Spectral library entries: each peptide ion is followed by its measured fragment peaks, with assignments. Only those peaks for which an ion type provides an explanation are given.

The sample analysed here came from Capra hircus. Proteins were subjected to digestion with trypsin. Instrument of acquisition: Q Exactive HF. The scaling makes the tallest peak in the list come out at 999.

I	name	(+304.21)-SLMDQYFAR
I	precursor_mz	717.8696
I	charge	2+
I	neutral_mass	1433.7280
> 101.07,91 [Imm-Q]
> 104.05,118 [Imm-M]
> 112.09,108 [Imm-R-NH3]
> 136.08,294 [Imm-Y]
> 158.09,164 [y1-NH3]
> 175.12,708 [y1]
> 219.11,63 [int. FA]
> 229.13,168 [y2-NH3]
> 244.09,131 [int. DQ]
> 246.16,105 [y2]
> 247.08,57 [int. MD]
> 264.13,59 [int. QY-CO]
> 292.13,58 [int. QY]
> 375.13,130 [int. MDQ]
> 376.20,160 [y3-NH3]
> 392.24,262 [b1]
> 393.23,86 [y3]
> 407.16,73 [int. DQY]
> 477.33,86 [a2]
> 487.31,70 [b2-H2O]
> 505.32,216 [b2]
> 556.29,110 [y4]
> 636.37,148 [b3]
> 667.32,158 [y5-NH3]
> 684.35,999 [y5]
> 751.39,307 [b4]
> 799.37,168 [y6]
> 879.45,281 [b5]
> 930.42,187 [y7]
> 1042.52,77 [b6]
> 1043.50,219 [y8]
END
Assignment confidence: 99%

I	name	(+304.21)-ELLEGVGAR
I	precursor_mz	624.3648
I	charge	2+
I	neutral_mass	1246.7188
> 101.07,64 [int. GA-CO]
> 102.05,150 [Imm-E]
> 112.09,174 [Imm-R-NH3]
> 129.07,72 [int. GA]
> 157.10,95 [int. GV]
> 158.09,414 [y1-NH3]
> 175.12,832 [y1]
> 214.12,70 [int. GVG]
> 215.14,80 [int. LE-CO]
> 229.13,105 [y2-NH3]
> 243.13,204 [int. LE]
> 246.16,65 [y2]
> 286.15,352 [y3-NH3]
> 300.16,166 [int. LEG]
> 303.18,159 [y3]
> 385.22,76 [y4-NH3]
> 402.25,81 [y4]
> 406.26,131 [a1]
> 434.25,999 [b1]
> 442.24,218 [y5-NH3]
> 459.27,998 [y5]
> 519.34,148 [a2]
> 547.34,529 [b2]
> 570.30,92 [y6-H2O]
> 571.28,74 [y6-NH3]
> 588.31,336 [y6]
> 632.43,81 [a3]
> 660.42,298 [b3]
> 701.39,460 [y7]
> 789.46,184 [b4]
> 814.48,895 [y8]
> 846.48,380 [b5]
> 1002.57,83 [b7]
END
Assignment confidence: 99%

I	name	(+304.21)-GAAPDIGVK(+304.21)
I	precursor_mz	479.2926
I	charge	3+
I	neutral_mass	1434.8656
> 129.10,317 [int. GV-CO]
> 157.10,70 [int. GV]
> 185.09,119 [int. PD-CO]
> 213.09,653 [int. PD]
> 275.70,30 [y2^2]
> 305.21,138 [whole tag]
> 362.23,385 [b1]
> 405.27,269 [a2]
> 433.27,856 [b2]
> 451.31,999 [y1]
> 476.31,238 [a3]
> 504.30,964 [b3]
> 550.38,134 [y2]
> 607.40,367 [y3]
> 716.38,979 [b5]
> 720.49,39 [y4]
> 829.47,55 [b6]
> 835.51,28 [y5]
> 886.49,118 [b7]
END
Assignment confidence: 99%